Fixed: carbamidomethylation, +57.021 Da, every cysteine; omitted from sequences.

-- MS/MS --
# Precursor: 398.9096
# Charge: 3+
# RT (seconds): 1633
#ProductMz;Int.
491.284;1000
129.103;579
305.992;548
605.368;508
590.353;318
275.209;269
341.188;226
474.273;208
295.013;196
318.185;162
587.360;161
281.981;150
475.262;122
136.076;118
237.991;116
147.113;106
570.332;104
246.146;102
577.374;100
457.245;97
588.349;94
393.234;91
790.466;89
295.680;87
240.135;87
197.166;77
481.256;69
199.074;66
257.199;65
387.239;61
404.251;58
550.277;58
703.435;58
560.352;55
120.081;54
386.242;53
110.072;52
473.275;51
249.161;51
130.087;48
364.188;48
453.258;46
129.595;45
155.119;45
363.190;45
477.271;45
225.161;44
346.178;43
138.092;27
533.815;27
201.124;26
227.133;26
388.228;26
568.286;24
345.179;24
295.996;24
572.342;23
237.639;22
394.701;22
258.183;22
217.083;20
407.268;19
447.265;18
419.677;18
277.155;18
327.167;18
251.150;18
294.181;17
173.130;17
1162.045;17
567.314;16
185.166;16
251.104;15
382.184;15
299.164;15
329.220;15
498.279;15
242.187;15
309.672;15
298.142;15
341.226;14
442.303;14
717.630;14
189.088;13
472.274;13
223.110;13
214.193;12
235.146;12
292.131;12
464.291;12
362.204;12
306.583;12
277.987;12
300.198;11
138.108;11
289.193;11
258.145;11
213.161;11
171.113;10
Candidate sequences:
#1 KLYSLVSEKK (99%)
Chemical formula: C55H95N13O16
Monoisotopic mass: 1193.7020 Da
Precursor error: +4.2 ppm
Share of listed intensity explained: 65%
Protein: Intraflagellar transport protein 81 homolog (IFT81, Q8WYA0)
Protein positions: 492-501
Species: Homo sapiens
Precursor neutral mass: 1193.707 Da
Identified fragments: y1-H2O = 129.103, y2-NH3 2+ = 129.595, y1-NH3 = 130.087, immonium Y = 136.076, y2 2+ = 138.108, y1 = 147.113, int(SL-CO) = 173.130, int(LV-CO) = 185.166, int(SE-CO) = 189.088, int(SE-H2O) = 199.074, int(SL) = 201.124, int(LV) = 213.161, a2 = 214.193, int(SE) = 217.083, int(YS-CO) = 223.110, b2-NH3 = 225.161, b4-H2O 2+ = 237.639, int(EK-H2O) = 240.135, b2 = 242.187, y4 2+ = 246.146, int(LY-CO) = 249.161, int(YS) = 251.104, y2-H2O = 257.199, int(EK) = 258.145, y2-NH3 = 258.183, y2 = 275.209, int(LY) = 277.155, b5-H2O 2+ = 294.181, y5 2+ = 295.680, int(SEK-H2O) = 327.167, int(SEK) = 345.179, int(LYS-H2O) = 346.178, int(LYS) = 364.188, y3-H2O = 386.242, b3-H2O = 387.239, b3-NH3 = 388.228, precursor-NH3 3+ = 393.234, y3 = 404.251, y4-H2O = 473.275, b4-H2O = 474.273, b4-NH3 = 475.262, y8 2+ = 477.271, y4 = 491.284, y9 2+ = 533.815, y5-H2O = 572.342, a5 = 577.374, b5-H2O = 587.360, y5 = 590.353, b5 = 605.368, y6 = 703.435, y7 = 790.466

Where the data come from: The material is from Homo sapiens. The sample was digested using trypsin. Peptides were fragmented with HCD.